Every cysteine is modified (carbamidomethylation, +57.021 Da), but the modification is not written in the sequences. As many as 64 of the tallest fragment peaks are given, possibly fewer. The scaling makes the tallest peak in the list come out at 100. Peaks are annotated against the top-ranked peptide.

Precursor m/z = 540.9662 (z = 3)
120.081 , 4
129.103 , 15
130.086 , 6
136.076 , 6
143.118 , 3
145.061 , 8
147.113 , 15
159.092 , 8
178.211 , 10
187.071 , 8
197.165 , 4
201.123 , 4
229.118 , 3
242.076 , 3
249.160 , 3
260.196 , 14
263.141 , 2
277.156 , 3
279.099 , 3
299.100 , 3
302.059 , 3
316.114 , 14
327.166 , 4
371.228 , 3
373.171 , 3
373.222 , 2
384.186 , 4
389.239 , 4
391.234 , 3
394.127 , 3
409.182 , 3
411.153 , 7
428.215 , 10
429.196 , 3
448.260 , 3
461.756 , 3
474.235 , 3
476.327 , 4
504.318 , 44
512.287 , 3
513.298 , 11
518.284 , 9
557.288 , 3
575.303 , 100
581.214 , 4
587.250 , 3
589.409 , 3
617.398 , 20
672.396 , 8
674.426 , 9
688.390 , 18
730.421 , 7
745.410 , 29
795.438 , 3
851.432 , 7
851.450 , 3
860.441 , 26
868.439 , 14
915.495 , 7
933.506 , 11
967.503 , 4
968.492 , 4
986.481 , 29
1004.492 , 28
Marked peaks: y1 +K (147.113), y2 +L (260.196), y3 +E (389.239), y4 +E (518.284), y5 +G (575.303), y6 +I (688.390), y7 +G (745.410), y8 +N[+0.9840] (860.441), y9(2+) +S (474.235), y10 +G (1004.492), b3 +KVY (391.234), b4 +L (504.318), b5 +I (617.398), b6 +G (674.426), b9 +SN[+0.9840]G (933.506), y1-H2O (129.103), y1-NH3 (130.086), y3-H2O (371.228), y5-H2O (557.288), y10-H2O (986.481), b3-H2O (373.222), b9-H2O (915.495), a4 (476.327), a5 (589.409), GS internal (145.061), GE internal (187.071), YL-CO internal (249.160), VY internal (263.141), YL internal (277.156), GEE internal (316.114), IGSN[+0.9840] internal (373.171), IGEE internal (429.196), Imm-Y (136.076)
Matches:
1) KVYLIGSN[+0.9840]GIGEELK, leaning, 65%
2) KVYLLGSN[+0.9840]GIGEELK, doubtful, 30%
I/L variants: identical fragment masses.

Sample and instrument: The study's record names Spodoptera frugiperda and Trichoplusia ni. Conditions of this sample: strain: High Five; material: cells; extract: tryptic peptides, high pH reversed-phase prefractionated; method: MaxQuant Andromeda peak list, HCD FTMS. Proteolytic enzyme: trypsin. Fragment peaks have been charge-reduced to 1+ wherever their charge could be determined.